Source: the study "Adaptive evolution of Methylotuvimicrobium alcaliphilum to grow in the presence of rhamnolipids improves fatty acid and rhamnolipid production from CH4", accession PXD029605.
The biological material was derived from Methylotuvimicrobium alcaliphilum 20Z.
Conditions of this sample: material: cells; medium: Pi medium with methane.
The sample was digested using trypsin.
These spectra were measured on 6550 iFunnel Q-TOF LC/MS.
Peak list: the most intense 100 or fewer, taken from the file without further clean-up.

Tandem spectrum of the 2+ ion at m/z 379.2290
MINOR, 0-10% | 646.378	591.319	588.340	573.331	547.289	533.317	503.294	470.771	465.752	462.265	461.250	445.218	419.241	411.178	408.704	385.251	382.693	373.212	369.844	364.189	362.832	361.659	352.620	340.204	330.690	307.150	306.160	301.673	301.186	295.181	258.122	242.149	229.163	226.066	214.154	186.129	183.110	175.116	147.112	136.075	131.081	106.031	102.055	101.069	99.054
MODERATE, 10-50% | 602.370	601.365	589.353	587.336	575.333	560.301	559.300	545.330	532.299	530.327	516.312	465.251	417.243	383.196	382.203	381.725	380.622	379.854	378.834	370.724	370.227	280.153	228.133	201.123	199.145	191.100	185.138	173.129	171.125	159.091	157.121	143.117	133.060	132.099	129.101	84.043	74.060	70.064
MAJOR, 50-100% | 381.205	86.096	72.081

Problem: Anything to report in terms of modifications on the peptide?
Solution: No.

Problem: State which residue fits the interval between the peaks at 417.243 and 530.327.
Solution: Difference 113.084, in line with leucine or isoleucine (L/I) (residue mass 113.084).

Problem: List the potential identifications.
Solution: GVAILER
Match confidence: 0.90
Competing matches: n/a

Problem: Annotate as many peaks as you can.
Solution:
72.081: immonium V
84.043: immonium E-H2O
86.096: immonium L/I
102.055: immonium E
129.101: a2
175.116: y1
228.133: b3
301.186: y5++
370.227: p-H2O++
417.243: y3
530.327: y4
601.365: y5
602.370: y5 M+1

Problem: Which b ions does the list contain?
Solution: b3.

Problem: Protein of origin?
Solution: Oxidoreductase, thiamine diP-binding and 4Fe-4S cluster binding protein (MEALZ_3939, G4T0J1), residues 325 to 331.

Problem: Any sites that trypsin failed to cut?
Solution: The peptide contains none.